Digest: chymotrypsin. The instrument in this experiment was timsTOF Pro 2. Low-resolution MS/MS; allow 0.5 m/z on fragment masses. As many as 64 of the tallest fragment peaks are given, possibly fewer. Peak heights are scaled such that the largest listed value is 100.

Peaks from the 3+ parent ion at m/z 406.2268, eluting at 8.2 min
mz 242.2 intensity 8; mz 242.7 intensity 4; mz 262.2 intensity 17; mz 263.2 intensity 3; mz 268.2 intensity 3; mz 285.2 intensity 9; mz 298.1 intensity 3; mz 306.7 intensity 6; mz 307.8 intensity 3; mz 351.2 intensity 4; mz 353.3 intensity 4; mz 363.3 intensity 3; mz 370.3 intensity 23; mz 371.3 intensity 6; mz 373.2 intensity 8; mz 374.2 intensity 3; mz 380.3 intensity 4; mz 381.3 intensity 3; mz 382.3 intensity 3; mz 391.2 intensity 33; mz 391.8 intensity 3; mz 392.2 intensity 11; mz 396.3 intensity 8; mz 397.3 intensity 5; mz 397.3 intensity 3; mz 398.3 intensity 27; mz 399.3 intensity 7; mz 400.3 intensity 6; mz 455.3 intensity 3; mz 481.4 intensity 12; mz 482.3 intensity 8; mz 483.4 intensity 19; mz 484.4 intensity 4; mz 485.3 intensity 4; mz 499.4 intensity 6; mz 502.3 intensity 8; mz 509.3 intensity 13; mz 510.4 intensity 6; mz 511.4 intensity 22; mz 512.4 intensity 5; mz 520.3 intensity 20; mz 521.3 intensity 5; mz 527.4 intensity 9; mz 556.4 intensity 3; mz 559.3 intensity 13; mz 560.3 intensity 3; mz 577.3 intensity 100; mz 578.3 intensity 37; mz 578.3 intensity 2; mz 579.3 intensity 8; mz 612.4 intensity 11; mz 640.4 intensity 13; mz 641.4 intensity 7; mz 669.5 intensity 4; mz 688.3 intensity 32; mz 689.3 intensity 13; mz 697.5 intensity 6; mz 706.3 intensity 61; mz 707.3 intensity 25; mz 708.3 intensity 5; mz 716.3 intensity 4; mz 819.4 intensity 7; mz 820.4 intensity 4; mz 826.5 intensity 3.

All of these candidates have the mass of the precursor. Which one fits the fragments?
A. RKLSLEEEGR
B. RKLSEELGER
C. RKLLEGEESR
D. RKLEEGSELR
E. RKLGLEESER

C
Ion types: b and y; matched: 5 for A, 6 for B, 13 for C, 5 for D and 9 for E.

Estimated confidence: 99%
Assignments:
* 577.3 = y5+
* 706.3 = y6+
* 578.3 = y5+ isotope
* 391.2 = y3+
* 398.3 = b3+
* 707.3 = y6+ isotope
* 370.3 = a3+
* 511.4 = b4+
* 520.3 = y4+
* 483.4 = a4+
* 262.2 = y2+
* 559.3 = y5-H2O+
* 640.4 = b5+
* 285.2 = b2+
* 373.2 = y3-H2O+
* 502.3 = y4-H2O+
* 399.3 = b3+ isotope
* 819.4 = y7+
* 697.5 = b6+
* 521.3 = y4+ isotope
* 512.4 = b4+ isotope
* 820.4 = y7+ isotope
* 380.3 = b3-H2O+
* 268.2 = b2-NH3+
* 826.5 = b7+